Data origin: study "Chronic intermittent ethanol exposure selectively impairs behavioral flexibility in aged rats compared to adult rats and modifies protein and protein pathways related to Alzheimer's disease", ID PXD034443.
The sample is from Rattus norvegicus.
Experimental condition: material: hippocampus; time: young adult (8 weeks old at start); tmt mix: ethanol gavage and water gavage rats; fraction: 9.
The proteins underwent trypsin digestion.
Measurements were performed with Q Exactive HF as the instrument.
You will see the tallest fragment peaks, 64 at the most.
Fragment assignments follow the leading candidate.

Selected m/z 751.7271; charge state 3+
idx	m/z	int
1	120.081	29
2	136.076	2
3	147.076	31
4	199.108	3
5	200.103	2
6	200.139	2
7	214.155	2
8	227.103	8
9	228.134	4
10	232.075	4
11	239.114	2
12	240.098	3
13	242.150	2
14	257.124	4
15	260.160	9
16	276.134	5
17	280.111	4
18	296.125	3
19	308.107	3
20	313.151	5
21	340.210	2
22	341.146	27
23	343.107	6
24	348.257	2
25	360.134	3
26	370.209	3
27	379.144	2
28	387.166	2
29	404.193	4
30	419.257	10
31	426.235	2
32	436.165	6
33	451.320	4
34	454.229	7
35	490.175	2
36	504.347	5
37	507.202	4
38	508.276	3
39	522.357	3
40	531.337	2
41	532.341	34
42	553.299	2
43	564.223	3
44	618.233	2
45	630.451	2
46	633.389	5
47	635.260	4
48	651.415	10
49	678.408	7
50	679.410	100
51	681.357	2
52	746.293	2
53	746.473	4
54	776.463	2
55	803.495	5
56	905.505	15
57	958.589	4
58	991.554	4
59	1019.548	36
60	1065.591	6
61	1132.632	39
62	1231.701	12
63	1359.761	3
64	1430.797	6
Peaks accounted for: [(147.08, "y1 +Q"), (260.16, "y2 +I"), (419.26, "b1 +(tmtpro)-N"), (532.34, "b2 +L"), (679.41, "b3 +F"), (776.46, "b4 +P"), (905.51, "b5 +E"), (1019.55, "b6 +N"), (1132.63, "b7 +L"), (1231.70, "b8 +V"), (1359.76, "b9 +Q"), (1430.80, "b10 +A"), (242.15, "y2-H2O"), (370.21, "y3-H2O"), (504.35, "a2"), (651.42, "a3"), (991.55, "a6"), (199.11, "int. PE-CO"), (200.10, "int. QA"), (200.14, "int. NL-CO"), (227.10, "int. PE"), (228.13, "int. NL"), (232.08, "int. AC(cam)"), (257.12, "int. QQ"), (276.13, "int. FQ"), (280.11, "int. C(cam)F-CO"), (308.11, "int. C(cam)F"), (341.15, "int. PEN"), (360.13, "int. QAC(cam)"), (379.14, "int. AC(cam)F"), (404.19, "int. FQQ"), (436.17, "int. C(cam)FQ"), (454.23, "int. PENL"), (507.20, "int. QAC(cam)F"), (553.30, "int. PENLV"), (564.22, "int. C(cam)FQQ"), (681.36, "int. PENLVQ"), (120.08, "imm(F)")]
ID: (tmtpro)-NLFPENLVQAC(cam)FQQIQ, 99%
Modified residues: a TMTpro tag on the N-terminus and carbamidomethylation on C11; Share of listed intensity explained: 84%; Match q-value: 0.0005; Cleavage: one end was not made by the enzyme; Residues whose order the peaks leave open: C11-Q14